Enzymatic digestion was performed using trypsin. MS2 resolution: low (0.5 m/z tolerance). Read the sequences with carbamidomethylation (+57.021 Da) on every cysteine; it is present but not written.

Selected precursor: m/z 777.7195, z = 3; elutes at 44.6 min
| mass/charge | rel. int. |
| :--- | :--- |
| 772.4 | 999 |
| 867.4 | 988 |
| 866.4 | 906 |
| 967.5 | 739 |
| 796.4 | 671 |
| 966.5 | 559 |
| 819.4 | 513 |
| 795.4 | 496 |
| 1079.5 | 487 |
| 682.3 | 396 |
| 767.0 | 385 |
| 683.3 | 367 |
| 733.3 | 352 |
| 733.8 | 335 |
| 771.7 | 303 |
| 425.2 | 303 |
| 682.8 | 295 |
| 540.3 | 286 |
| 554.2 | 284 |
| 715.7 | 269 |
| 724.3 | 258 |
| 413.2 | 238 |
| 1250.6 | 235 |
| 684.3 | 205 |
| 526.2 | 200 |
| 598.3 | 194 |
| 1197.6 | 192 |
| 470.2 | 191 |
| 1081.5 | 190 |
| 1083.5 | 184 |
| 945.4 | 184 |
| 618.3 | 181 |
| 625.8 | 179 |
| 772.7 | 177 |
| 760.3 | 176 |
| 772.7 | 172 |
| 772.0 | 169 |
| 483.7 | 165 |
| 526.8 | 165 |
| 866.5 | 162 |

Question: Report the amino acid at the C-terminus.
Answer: That is lysine (K).

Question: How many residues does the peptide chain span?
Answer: Residues: 20.

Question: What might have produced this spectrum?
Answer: GLK(gg)M(ox)SATFIGNNTAIQEMFK (0.99)

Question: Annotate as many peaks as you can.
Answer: 413.2 -> b(3)+, 425.2 -> y(3)+, 483.7 -> b(8)++, 540.3 -> b(9)++, 554.2 -> y(4)+, 598.3 -> y(10)++, 618.3 -> y(11)-NH3++ or y(11)-H2O++, 625.8 -> b(11)++, 682.3 -> y(5)+, 682.8 -> b(12)++, 724.3 -> b(13)-H2O++, 733.3 -> b(13)++, 760.3 -> b(14)-NH3++ or b(14)-H2O++, 771.7 -> precursor-H2O+++, 795.4 -> y(6)+, 819.4 -> b(7)+, 866.4 -> y(7)+, 945.4 -> b(17)-NH3++ or b(17)-H2O++, 966.5 -> b(8)+, 967.5 -> y(8)+, 1079.5 -> b(9)+, 1081.5 -> y(9)+, 1250.6 -> b(11)+

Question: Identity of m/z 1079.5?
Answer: The ion b(9)+ gives the peak at m/z 1079.5; it corresponds to the first 9 residues (GLKMSATFI), charge 1+.

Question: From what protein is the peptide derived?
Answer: Tubulin beta chain (TUBB, P12457), residues 357 to 376 (not unique: other genes encoding it, 1).